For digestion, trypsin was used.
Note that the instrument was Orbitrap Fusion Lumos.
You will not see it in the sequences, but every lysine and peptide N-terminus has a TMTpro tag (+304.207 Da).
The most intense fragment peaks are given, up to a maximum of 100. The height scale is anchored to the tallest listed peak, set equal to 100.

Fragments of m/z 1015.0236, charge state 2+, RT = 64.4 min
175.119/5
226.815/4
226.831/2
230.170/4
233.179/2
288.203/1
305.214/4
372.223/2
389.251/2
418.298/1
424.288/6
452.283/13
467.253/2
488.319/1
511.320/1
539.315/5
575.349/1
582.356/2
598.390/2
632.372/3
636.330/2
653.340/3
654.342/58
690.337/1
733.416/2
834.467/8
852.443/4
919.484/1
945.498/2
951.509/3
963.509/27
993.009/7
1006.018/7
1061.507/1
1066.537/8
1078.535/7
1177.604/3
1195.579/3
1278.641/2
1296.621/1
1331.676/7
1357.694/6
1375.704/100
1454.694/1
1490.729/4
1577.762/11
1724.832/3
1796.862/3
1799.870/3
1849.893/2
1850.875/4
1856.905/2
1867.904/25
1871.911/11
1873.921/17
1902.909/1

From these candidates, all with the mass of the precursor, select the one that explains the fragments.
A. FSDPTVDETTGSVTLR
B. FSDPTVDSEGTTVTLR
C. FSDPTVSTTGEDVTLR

A - FSDPTVDETTGSVTLR. Per candidate, the matched b and y ions number 24 for A, 17 for B and 15 for C.

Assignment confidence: 0.99
What each peak is: [(175.119, "y1"), (288.203, "y2"), (389.251, "y3"), (488.319, "y4"), (575.349, "y5"), (632.372, "y6"), (733.416, "y7"), (834.467, "y8"), (963.509, "y9"), (1078.535, "y10"), (1177.604, "y11"), (1278.641, "y12"), (1375.704, "y13"), (1490.729, "y14"), (1577.762, "y15"), (452.283, "b1"), (539.315, "b2"), (654.342, "b3"), (852.443, "b5"), (951.509, "b6"), (1066.537, "b7"), (1195.579, "b8"), (1296.621, "b9"), (1454.694, "b11"), (372.223, "y3-NH3"), (945.498, "y9-H2O"), (1061.507, "y10-NH3"), (1357.694, "y13-H2O"), (636.330, "b3-H2O"), (424.288, "a1"), (511.320, "a2"), (1006.018, "precursor-H2O(2+)"), (305.214, "tag ion")]